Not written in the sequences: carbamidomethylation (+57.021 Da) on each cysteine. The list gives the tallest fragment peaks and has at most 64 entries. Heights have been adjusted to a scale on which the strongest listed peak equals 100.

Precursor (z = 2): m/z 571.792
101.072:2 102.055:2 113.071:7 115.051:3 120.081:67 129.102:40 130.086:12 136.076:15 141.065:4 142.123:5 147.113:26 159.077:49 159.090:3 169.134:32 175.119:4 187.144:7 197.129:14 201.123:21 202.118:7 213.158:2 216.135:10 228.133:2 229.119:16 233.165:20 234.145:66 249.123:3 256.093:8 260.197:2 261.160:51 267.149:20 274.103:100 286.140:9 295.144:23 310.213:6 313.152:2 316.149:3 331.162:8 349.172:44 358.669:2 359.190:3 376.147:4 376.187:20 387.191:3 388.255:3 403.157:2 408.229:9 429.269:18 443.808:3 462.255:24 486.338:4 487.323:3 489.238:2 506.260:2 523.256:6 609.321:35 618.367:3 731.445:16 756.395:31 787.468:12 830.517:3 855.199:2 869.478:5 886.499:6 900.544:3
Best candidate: TGDLFFIDSK (confidence 0.99)
Modified residues: none
Theoretical neutral mass: 1141.5655 Da
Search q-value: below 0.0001
From protein: AMP-binding enzyme (FUT82_16200, A0A0B7GZZ9)
Position in protein: 409-418
Precursor neutral mass: 1141.569 Da
Order taken from the database: T1-G2
Interpreted peaks: 147.113 = y1, 234.145 = y2, 349.172 = y3, 462.255 = y4, 609.321 = y5, 756.395 = y6, 869.478 = y7, 159.077 = b2, 274.103 = b3, 387.191 = b4, 129.102 = y1-18, 130.086 = y1-17, 216.135 = y2-18, 331.162 = y3-18, 141.065 = b2-18, 256.093 = b3-18, 359.190 = a4, 201.123 = internal DL-28, 229.119 = internal DL, 233.165 = internal LF-28, 261.160 = internal LF, 267.149 = internal FF-28, 286.140 = internal GDL, 295.144 = internal FF, 316.149 = internal IDS, 376.187 = internal DLF, 408.229 = internal LFF, 523.256 = internal DLFF, 120.081 = F immonium
Probable co-eluting peptide: LTPVLMVGALK (2+), giving 260.197 = y2, 388.255 = y4, 487.323 = y5, 618.367 = y6, 731.445 = y7, 830.517 = y8

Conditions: Sample conditions: material: cell pellet. Digest: trypsin. Spectra from Q Exactive.